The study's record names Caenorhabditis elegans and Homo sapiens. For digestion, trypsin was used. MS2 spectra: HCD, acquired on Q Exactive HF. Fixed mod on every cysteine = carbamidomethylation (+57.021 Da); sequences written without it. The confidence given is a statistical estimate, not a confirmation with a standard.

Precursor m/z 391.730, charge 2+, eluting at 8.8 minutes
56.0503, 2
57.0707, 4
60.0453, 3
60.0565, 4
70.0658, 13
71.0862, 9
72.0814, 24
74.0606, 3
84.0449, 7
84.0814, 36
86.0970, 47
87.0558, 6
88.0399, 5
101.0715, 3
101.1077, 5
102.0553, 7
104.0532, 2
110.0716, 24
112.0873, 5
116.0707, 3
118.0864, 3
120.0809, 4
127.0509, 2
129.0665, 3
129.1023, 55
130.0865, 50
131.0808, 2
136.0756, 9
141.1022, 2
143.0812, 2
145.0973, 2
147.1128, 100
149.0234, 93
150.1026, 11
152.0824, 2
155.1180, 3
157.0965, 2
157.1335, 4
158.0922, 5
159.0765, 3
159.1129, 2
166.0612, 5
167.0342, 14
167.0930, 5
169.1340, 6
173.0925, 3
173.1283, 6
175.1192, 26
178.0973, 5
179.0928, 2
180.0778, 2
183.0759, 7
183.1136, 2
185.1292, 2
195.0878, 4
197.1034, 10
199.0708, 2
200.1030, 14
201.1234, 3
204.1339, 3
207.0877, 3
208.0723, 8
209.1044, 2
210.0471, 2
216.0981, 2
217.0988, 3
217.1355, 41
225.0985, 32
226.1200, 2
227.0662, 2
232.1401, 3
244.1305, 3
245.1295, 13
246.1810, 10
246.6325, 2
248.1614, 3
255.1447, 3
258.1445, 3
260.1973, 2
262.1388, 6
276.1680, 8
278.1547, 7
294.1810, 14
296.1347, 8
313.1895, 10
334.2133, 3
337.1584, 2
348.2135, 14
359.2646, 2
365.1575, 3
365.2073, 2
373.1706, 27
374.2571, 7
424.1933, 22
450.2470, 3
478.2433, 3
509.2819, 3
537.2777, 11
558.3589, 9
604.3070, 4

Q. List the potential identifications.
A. SHAQIVK [secure, 99%]

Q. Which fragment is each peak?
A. y1 147.1128 | y2 246.1810 | y3 359.2646 | y5 558.3589 | y6^2+ 348.2135 | b2 225.0985 | b3 296.1347 | b4 424.1933 | b5 537.2777 | y1-18 129.1023 | y1-17 130.0865 | b2-18 207.0877 | a1 60.0453 | a2 197.1034 | a5 509.2819 | internal AQI 313.1895 | internal HAQI 450.2470 | immonium V 72.0814 | immonium Q-17 84.0449 | immonium K-17 84.0814 | immonium L/I 86.0970 | immonium Q 101.0715 | immonium K 101.1077 | immonium H 110.0716